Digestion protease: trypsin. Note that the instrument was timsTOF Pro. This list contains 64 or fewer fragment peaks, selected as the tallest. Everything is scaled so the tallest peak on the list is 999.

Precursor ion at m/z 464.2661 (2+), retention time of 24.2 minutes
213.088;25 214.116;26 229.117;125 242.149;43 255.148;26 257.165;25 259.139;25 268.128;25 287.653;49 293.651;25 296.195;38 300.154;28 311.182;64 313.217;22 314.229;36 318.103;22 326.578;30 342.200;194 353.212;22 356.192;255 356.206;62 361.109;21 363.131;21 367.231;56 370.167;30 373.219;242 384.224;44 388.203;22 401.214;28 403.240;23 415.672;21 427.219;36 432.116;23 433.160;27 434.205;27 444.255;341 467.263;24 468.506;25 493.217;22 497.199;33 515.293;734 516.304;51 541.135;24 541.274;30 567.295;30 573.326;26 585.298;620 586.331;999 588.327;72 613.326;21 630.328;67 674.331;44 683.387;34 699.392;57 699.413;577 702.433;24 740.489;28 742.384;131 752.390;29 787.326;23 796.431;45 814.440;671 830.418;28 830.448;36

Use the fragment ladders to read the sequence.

Charge 2+ and m/z 464.2661 put the neutral mass of the precursor at 926.518 Da.

We read the y series from the C-terminus, starting from water plus a proton (19.018):
y 373.219: +354.201 = a gap of unknown composition
y 444.255: +71.036 = A
y 515.293: +71.038 = A
y 586.331: +71.038 = A
y 699.413: +113.082 = L/I
y 814.440: +115.027 = D
Between the last y ion and the whole peptide (MH+): 113.08 = L/I

In the b series, reading runs from the N-terminus and begins at a proton (1.007):
b2 229.117: +228.110 = a gap that may be D + L/I, or E + V, or M + P (this step gives no order)
b3 342.200: +113.083 = L/I

Partial sequence: LDLAAA[354.201]. L is written for L/I.

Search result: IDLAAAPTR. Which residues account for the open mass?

PTR accounts for the 354.201 gap (calc. 354.202).
Calculated mass 926.519 Da; observed 926.518 Da.

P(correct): 0.99
Peak identities: y3 373.219, y4 444.255, y5 515.293, y6 586.331, y7 699.413, y8 814.440, b2 229.117, b3 342.200, y2-NH3 259.139, y3-NH3 356.192, y4-NH3++ 214.116, y8-H2O 796.431, internal DLA 300.154